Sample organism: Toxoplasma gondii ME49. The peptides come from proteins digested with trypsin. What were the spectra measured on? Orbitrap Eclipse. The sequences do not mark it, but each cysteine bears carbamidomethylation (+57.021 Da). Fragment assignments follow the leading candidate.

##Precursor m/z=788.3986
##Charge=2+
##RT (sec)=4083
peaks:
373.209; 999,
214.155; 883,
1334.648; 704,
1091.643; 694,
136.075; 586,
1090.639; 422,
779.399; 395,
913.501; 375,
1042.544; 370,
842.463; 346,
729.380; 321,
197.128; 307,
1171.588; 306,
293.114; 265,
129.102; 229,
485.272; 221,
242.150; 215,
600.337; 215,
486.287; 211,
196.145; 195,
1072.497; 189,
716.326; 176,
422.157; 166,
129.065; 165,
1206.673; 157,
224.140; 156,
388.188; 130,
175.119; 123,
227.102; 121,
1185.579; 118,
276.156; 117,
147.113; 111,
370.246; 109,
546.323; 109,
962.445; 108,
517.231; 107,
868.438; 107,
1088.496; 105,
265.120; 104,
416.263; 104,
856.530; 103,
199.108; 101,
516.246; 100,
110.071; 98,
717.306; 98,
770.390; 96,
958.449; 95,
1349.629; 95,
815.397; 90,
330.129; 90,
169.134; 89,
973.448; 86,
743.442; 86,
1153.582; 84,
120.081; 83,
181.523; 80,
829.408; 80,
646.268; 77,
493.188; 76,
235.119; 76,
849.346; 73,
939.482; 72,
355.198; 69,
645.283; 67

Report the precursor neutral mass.
Applying (m/z − 1.00728) × 2 yields 1574.783 Da.

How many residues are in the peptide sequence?
13 residues in total.

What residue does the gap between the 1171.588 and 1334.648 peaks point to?
The residue mass of tyrosine (Y) is 163.063, which matches the gap of 163.060.

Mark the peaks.
129.102  y1-18
136.075  imm(Y)
147.113  y1
199.108  int(PE-28)
214.155  a2
224.140  b2-18
227.102  int(PE)
242.150  b2
265.120  int(YE-28)
276.156  y2
293.114  int(YE)
330.129  int(EEA)
355.198  y3-18
373.209  y3
388.188  b3-17
422.157  int(YEE)
516.246  b4-18
517.231  b4-17
600.337  y5
645.283  b5-18
646.268  b5-17
716.326  b6-18
717.306  b6-17
729.380  y6
779.399  parent-18^2+
829.408  b7-18
842.463  y7
913.501  y8
958.449  b8-18
1042.544  y9
1072.497  b9-18
1153.582  y10-18
1171.588  y10
1185.579  b10-18
1334.648  y11

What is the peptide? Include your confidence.
QIYEEAIENLPEK - confident

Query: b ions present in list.
b2.

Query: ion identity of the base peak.
That's y3 at m/z 373.209, in other words the last 3 residues (PEK), charge 1+.